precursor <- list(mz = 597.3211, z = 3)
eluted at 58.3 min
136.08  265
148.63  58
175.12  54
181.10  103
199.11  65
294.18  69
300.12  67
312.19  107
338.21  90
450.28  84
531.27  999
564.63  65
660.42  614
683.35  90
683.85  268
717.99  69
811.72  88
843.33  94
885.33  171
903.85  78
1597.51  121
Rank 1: LPTIPSDENYPIFKR
Match confidence: strong
Lower-ranked matches: none
Modifications: none; Molecular formula: C83H128N20O24; Backbone bonds with an ion: 5 of 14; From protein: SH2 domain-containing protein (GSPATT00016879001, A0DHH5); Taxon: Paramecium tetraurelia
Identified fragments: {"imm(Y)": 136.08, "y_1": 175.12, "b_3-H2O": 294.18, "internal PSD": 300.12, "b_3": 312.19, "y_3": 450.28, "y_5": 660.42, "y_11++": 683.35}

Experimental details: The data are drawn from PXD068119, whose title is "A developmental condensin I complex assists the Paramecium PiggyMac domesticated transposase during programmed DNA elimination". The sample was prepared from Paramecium tetraurelia. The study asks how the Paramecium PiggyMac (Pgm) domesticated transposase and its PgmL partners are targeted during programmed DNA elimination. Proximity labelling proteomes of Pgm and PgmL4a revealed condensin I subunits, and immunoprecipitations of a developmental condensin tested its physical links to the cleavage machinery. Digestion enzyme: trypsin. Note that the instrument was timsTOF Pro 2.